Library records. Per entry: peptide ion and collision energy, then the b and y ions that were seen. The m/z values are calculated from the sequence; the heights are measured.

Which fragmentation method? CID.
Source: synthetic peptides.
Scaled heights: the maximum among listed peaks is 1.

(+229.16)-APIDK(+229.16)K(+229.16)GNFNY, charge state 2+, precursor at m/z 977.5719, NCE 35
301.207; I=0.11 "b1"
398.260; I=0.02 "b2"
511.344; I=0.04 "b3"
626.371; I=0.70 "b4"
664.890; I=0.90 "y7++"
670.947; I=0.13 "b6++"
699.458; I=0.07 "b7++"
722.403; I=0.06 "y8++"
756.479; I=0.29 "b8++"
778.945; I=0.01 "y9++"
827.472; I=1.00 "y10++"
830.013; I=0.17 "b9++"
887.035; I=0.92 "b10++"
983.629; I=0.01 "b5"
1328.773; I=0.76 "y7"
1340.887; I=0.01 "b6"
1443.800; I=0.06 "y8"
1653.937; I=0.26 "y10"

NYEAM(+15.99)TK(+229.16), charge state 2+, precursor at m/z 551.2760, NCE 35
278.114; I=0.49 "b2"
348.202; I=0.06 "y4++"
376.276; I=0.57 "y1"
407.156; I=0.53 "b3"
412.723; I=0.15 "y5++"
477.323; I=0.72 "y2"
478.193; I=0.49 "b4"
494.255; I=0.26 "y6++"
624.359; I=0.63 "y3"
625.229; I=0.51 "b5"
695.396; I=1.00 "y4"
726.276; I=0.15 "b6"
824.439; I=0.70 "y5"

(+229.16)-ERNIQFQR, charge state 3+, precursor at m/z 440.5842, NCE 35
175.119; I=0.48 "y1"
225.627; I=0.05 "y3++"
258.161; I=0.40 "b2++"
289.656; I=0.02 "y4++"
303.178; I=0.18 "y2"
315.182; I=0.40 "b3++"
346.198; I=0.05 "y5++"
359.213; I=0.30 "b1"
371.724; I=0.22 "b4++"
403.219; I=0.18 "y6++"
435.753; I=0.08 "b5++"
450.246; I=0.62 "y3"
481.270; I=0.50 "y7++"
509.288; I=0.52 "b6++"
515.314; I=0.12 "b2"
573.317; I=1.00 "b7++"
578.305; I=0.70 "y4"
629.357; I=0.05 "b3"
691.389; I=0.22 "y5"
742.441; I=0.05 "b4"
805.432; I=0.15 "y6"
870.500; I=0.05 "b5"
1017.568; I=0.02 "b6"

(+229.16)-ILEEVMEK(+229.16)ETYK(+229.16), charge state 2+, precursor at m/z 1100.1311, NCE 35
343.254; I=0.22 "b1"
376.276; I=0.37 "y1"
456.338; I=0.21 "b2"
539.339; I=0.32 "y2"
585.381; I=0.40 "b3"
628.369; I=0.06 "y6++"
640.387; I=0.48 "y3"
693.889; I=0.08 "y7++"
714.424; I=1.00 "b4"
715.920; I=0.19 "b8++"
743.423; I=0.27 "y8++"
769.429; I=0.44 "y4"
780.441; I=0.22 "b9++"
807.944; I=0.38 "y9++"
813.492; I=0.59 "b5"
830.965; I=0.18 "b10++"
872.466; I=0.13 "y10++"
912.497; I=0.14 "b11++"
929.008; I=0.55 "y11++"
944.532; I=0.51 "b6"
1073.575; I=0.67 "b7"
1126.687; I=0.87 "y5"
1255.730; I=0.42 "y6"
1386.770; I=0.78 "y7"
1430.833; I=0.39 "b8"
1485.839; I=0.56 "y8"
1559.875; I=0.51 "b9"
1614.881; I=0.42 "y9"
1660.923; I=0.21 "b10"
1743.924; I=0.34 "y10"
1823.986; I=0.28 "b11"
1857.008; I=0.42 "y11"

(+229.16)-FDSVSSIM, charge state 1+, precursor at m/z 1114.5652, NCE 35
350.174; I=0.02 "y3"
377.239; I=0.03 "b1"
437.206; I=0.02 "y4"
492.266; I=0.22 "b2"
579.298; I=0.53 "b3"
623.307; I=0.07 "y6"
678.366; I=0.50 "b4"
738.334; I=1.00 "y7"
765.398; I=0.44 "b5"
852.430; I=0.91 "b6"
965.514; I=0.56 "b7"

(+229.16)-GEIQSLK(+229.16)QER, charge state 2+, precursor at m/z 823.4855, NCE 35
287.192; I=0.07 "b1"
304.162; I=0.02 "y2"
416.234; I=0.56 "b2"
432.220; I=0.07 "y3"
495.301; I=0.02 "y6++"
529.318; I=0.26 "b3"
559.330; I=0.04 "y7++"
607.879; I=0.15 "b7++"
615.872; I=0.53 "y8++"
657.377; I=0.39 "b4"
671.908; I=0.28 "b8++"
680.393; I=0.12 "y9++"
736.430; I=0.87 "b9++"
744.409; I=1.00 "b5"
789.478; I=0.24 "y4"
857.493; I=0.10 "b6"
902.562; I=0.20 "y5"
989.594; I=0.44 "y6"
1117.653; I=0.39 "y7"
1214.751; I=0.14 "b7"
1230.737; I=0.37 "y8"
1342.809; I=0.12 "b8"
1359.779; I=0.06 "y9"
1471.852; I=0.51 "b9"

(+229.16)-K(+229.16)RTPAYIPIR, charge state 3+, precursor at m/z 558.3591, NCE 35
175.119; I=0.18 "y1"
193.132; I=0.01 "y3++"
249.674; I=0.01 "y4++"
288.203; I=0.14 "y2"
294.218; I=0.04 "b1++"
331.205; I=0.01 "y5++"
366.724; I=0.01 "y6++"
372.268; I=0.11 "b2++"
385.256; I=0.05 "y3"
415.250; I=0.09 "y7++"
422.792; I=0.03 "b3++"
465.774; I=0.04 "y8++"
471.318; I=0.05 "b4++"
498.340; I=0.06 "y4"
506.837; I=0.11 "b5++"
543.825; I=0.78 "y9++"
587.428; I=0.07 "b1"
588.369; I=0.30 "b6++"
644.911; I=0.49 "b7++"
661.403; I=0.06 "y5"
693.437; I=0.32 "b8++"
732.440; I=0.04 "y6"
743.529; I=0.05 "b2"
749.979; I=1.00 "b9++"
829.493; I=0.20 "y7"
930.541; I=0.06 "y8"
941.630; I=0.04 "b4"
1175.730; I=0.01 "b6"

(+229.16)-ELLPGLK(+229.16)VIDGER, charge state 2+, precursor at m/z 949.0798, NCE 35
344.685; I=0.05 "y6++"
359.213; I=0.15 "b1"
361.183; I=0.43 "y3"
472.297; I=0.30 "b2"
476.210; I=0.02 "y4"
585.381; I=0.46 "b3"
589.294; I=0.02 "y5"
605.402; I=0.12 "b7++"
654.936; I=0.02 "b8++"
656.893; I=0.18 "y10++"
682.434; I=0.01 "b4"
688.362; I=0.11 "y6"
711.478; I=0.02 "b9++"
713.435; I=0.06 "y11++"
739.455; I=0.02 "b5"
768.992; I=0.12 "b10++"
769.977; I=0.16 "y12++"
852.539; I=0.05 "b6"
862.024; I=0.10 "b12++"
1045.620; I=0.04 "y7"
1158.704; I=0.02 "y8"
1209.797; I=0.26 "b7"
1215.726; I=0.04 "y9"
1308.865; I=0.05 "b8"
1312.779; I=0.79 "y10"
1421.950; I=0.03 "b9"
1425.863; I=0.08 "y11"
1536.977; I=1.00 "b10"
1538.947; I=0.15 "y12"
1723.041; I=0.14 "b12"

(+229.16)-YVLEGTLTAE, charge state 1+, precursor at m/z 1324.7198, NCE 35
393.234; I=0.04 "b1"
492.302; I=0.11 "b2"
605.386; I=0.13 "b3"
734.429; I=0.31 "b4"
791.450; I=0.13 "b5"
833.425; I=0.01 "y8"
892.498; I=0.36 "b6"
932.494; I=0.02 "y9"
1005.582; I=0.47 "b7"
1106.630; I=0.48 "b8"
1177.667; I=1.00 "b9"